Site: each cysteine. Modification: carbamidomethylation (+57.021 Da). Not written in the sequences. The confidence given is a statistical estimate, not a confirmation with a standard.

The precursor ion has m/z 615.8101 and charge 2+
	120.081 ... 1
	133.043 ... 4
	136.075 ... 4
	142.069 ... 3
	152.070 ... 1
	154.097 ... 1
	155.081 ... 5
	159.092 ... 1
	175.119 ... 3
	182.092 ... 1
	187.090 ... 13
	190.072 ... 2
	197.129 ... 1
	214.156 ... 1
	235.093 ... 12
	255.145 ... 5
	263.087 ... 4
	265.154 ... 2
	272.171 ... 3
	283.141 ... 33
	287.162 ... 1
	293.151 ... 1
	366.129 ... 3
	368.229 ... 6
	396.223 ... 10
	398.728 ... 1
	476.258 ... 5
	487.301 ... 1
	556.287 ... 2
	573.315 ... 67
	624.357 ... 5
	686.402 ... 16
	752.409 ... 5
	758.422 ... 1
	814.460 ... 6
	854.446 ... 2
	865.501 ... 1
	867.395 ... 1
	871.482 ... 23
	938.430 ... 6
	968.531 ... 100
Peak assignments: imm(F) at 120.081 | int(PG) at 155.081 | y1 at 175.119 | a2 at 235.093 | y2-NH3 at 255.145 | b2 at 263.087 | y2 at 272.171 | int(PGQ) at 283.141 | y5²⁺ at 287.162 | int(PGQL) at 396.223 | y4 at 476.258 | y5-NH3 at 556.287 | y5 at 573.315 | y6 at 686.402 | y7 at 814.460 | y8-NH3 at 854.446 | y8 at 871.482 | y9 at 968.531
Top candidate: MMPGQLPGFPR
Match confidence: almost certain
Also possible: none close
Chemical formula: C55H87N15O13S2; Calculated mass: 1229.6049 Da; Species: Trichoplusia ni; Measured neutral mass: 1229.606 Da

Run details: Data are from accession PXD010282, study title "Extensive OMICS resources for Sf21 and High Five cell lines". Organisms in this study: Spodoptera frugiperda and Trichoplusia ni. The enzyme used for digestion was trypsin. Peaks come from MaxQuant's processed lists, in which most multiply charged fragments are given as 1+.